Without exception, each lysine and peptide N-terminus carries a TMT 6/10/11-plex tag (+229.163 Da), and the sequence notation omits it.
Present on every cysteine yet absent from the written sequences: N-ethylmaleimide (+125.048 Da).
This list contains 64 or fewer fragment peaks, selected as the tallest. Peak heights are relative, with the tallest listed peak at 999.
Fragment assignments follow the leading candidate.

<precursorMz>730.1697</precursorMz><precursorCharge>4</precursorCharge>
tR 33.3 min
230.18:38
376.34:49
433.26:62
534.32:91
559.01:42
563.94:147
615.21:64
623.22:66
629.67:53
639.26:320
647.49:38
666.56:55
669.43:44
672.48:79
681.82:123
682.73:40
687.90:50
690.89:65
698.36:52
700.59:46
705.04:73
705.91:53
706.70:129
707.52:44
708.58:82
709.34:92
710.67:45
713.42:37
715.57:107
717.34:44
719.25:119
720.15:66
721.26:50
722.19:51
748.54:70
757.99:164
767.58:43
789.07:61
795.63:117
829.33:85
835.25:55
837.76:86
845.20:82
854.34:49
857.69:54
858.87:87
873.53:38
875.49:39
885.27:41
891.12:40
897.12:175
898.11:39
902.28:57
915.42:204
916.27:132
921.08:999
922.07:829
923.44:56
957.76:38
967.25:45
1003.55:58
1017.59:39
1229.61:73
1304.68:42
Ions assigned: 376.34 -> y1, 433.26 -> y2, 534.32 -> y3, 563.94 -> b9(3+), 639.26 -> b11(3+), 647.49 -> y4, 666.56 -> b8(2+), 681.82 -> b12(3+), 757.99 -> b13(3+) or y13-H2O(3+), 795.63 -> b14(3+) or y14-H2O(3+), 837.76 -> y10(2+), 845.20 -> b9(2+), 858.87 -> y16(3+), 875.49 -> y5, 902.28 -> y11(2+), 1003.55 -> y6, 1229.61 -> y8
Peptide: NATIKEESKPEQCLTGK (0.99)
Modifications: only the fixed ones
Chemical formula: C116[13C]16H221N27[15N]4O39S
Calculated mass: 2916.6402 Da
Error: +3.3 ppm
Share of listed intensity explained: 26%
Backbone bonds with an ion: 11 of 16
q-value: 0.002
From protein: Phosphatidate phosphatase LPIN1 (Lpin1, Q91ZP3)
Residues: 595-611
Protein's organism: Mus musculus
Observed mass: 2916.650 Da
Residues the ladder does not order: A2-E6, P10-E11

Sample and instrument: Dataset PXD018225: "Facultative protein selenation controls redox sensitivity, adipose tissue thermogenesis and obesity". Material from Mus musculus was analysed. The protease here was trypsin. Spectra were acquired by CID fragmentation; the instrument was LTQ Orbitrap Velos. Fragment m/z values are accurate only to about 0.5.